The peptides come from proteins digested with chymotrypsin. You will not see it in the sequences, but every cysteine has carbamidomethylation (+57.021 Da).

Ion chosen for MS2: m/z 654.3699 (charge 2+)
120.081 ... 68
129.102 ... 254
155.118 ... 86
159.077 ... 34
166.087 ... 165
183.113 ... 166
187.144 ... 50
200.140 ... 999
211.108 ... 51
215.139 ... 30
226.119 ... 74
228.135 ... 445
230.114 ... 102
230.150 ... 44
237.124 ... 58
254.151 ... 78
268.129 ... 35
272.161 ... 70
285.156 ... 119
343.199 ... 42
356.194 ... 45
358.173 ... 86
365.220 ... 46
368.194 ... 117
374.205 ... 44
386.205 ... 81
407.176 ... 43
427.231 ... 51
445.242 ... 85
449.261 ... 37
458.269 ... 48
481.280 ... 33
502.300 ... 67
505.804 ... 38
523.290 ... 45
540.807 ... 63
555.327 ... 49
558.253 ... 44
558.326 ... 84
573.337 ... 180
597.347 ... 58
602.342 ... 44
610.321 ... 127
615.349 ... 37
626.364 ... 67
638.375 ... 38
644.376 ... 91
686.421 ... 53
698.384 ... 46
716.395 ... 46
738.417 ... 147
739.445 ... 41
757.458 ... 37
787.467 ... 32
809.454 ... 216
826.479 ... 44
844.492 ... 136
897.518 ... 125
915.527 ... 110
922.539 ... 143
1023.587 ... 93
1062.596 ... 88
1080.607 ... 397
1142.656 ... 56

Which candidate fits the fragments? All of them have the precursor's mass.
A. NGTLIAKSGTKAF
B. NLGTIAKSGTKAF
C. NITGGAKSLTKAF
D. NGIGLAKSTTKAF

B
The b and y ion matches total 11 for A, 16 for B, 10 for C and 7 for D.

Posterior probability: 99%
Explained peaks:
120.081 → F immonium
159.077 → internal GT
166.087 → y1
187.144 → internal TI-CO
200.140 → a2
211.108 → b2-NH3
215.139 → internal TI
228.135 → b2
230.150 → internal TK
237.124 → y2
254.151 → internal LGT-H2O
268.129 → b3-NH3
272.161 → internal LGT
285.156 → b3
343.199 → internal GTIA
365.220 → y3
368.194 → b4-H2O
374.205 → internal KSGT
386.205 → b4
481.280 → b5-H2O
523.290 → y5
540.807 → y11(2+)
597.347 → y12(2+)
610.321 → y6
738.417 → y7
809.454 → y8
922.539 → y9
1023.587 → y10
1062.596 → y11-H2O
1080.607 → y11
1142.656 → b12